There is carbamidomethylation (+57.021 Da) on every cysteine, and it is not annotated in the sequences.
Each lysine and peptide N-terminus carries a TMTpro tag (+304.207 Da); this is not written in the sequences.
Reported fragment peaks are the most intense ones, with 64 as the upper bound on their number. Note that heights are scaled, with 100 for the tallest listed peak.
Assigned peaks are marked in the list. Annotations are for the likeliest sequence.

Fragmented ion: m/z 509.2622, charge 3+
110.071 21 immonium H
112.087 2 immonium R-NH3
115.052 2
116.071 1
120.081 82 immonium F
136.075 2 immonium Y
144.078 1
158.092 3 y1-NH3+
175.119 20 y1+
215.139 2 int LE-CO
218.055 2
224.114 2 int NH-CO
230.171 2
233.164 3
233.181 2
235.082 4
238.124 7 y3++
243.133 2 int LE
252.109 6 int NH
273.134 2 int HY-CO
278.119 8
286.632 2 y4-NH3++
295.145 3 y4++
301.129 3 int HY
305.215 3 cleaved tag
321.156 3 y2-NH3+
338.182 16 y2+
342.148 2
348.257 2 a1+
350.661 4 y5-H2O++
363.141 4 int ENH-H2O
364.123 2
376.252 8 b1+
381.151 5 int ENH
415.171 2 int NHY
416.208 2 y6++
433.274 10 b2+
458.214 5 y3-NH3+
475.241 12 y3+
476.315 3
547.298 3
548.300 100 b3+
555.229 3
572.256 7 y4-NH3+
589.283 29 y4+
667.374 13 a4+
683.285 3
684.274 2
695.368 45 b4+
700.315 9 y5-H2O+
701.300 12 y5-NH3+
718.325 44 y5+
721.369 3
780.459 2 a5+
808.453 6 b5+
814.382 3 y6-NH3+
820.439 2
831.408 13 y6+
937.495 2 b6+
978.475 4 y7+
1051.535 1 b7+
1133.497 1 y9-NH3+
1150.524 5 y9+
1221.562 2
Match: AGDFLENHYR
Posterior probability: 0.99
Molecular formula: C62[13C]7H101N17[15N]2O20
Theoretical neutral mass: 1524.7646 Da
Precursor error: +0.1 ppm
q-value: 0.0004
From protein: Complement C3 (C3, Q2UVX4)

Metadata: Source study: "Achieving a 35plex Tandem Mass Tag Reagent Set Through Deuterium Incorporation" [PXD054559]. organism=Homo sapiens. Experimental condition: material: cells. Proteolysis: trypsin. The peptide ions were fragmented by HCD.